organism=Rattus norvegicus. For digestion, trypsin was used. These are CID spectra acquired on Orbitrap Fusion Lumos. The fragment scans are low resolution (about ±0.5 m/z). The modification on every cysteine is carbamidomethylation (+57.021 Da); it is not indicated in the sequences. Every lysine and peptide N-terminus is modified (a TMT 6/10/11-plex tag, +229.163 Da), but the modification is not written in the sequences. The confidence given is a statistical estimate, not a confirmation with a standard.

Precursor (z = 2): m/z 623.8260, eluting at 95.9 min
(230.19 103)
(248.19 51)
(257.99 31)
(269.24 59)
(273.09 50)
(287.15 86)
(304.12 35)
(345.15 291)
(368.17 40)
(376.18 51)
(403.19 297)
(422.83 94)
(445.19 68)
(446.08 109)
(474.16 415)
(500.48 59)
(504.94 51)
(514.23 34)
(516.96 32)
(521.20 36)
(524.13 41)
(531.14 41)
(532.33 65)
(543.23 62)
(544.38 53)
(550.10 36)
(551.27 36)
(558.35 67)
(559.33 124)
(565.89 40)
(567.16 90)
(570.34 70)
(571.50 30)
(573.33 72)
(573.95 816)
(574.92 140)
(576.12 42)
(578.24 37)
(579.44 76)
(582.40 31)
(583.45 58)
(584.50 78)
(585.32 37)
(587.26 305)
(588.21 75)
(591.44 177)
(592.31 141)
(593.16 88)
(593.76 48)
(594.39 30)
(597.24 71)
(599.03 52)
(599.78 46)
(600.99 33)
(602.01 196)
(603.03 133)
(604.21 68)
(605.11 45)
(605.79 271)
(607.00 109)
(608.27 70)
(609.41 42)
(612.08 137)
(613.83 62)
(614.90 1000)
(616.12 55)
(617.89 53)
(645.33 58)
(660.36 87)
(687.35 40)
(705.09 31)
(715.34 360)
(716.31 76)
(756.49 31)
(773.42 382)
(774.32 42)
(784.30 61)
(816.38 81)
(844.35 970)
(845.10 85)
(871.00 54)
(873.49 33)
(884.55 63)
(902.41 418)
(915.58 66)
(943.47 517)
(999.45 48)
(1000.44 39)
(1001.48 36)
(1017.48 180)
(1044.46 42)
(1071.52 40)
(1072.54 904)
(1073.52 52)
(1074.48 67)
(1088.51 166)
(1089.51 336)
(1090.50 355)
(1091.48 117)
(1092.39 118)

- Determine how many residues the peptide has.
  8 amino acid residues.

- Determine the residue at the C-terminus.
  Arginine, R.

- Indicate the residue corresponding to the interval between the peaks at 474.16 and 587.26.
  The residue mass of leucine or isoleucine (L/I) is 113.08, which matches the gap of 113.10.

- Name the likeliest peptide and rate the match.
  DEIQEVER (0.99)

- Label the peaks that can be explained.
  287.15 is y(2)-NH3, 304.12 is y(2), 345.15 is b(1), 403.19 is y(3), 446.08 is a(2), 474.16 is b(2), 514.23 is y(4)-H2O, 559.33 is a(3), 587.26 is b(3), 588.21 is b(3) isotope, 614.90 is precursor-H2O(2+), 660.36 is y(5), 687.35 is a(4), 715.34 is b(4), 716.31 is b(4) isotope, 773.42 is y(6), 774.32 is y(6) isotope, 816.38 is a(5), 844.35 is b(5), 902.41 is y(7), 943.47 is b(6), 1044.46 is a(7), 1072.54 is b(7), 1073.52 is b(7) isotope

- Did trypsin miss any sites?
  None were missed.

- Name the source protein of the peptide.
  Cytoplasmic aconitate hydratase (Aco1, Q63270), residues 594 to 601.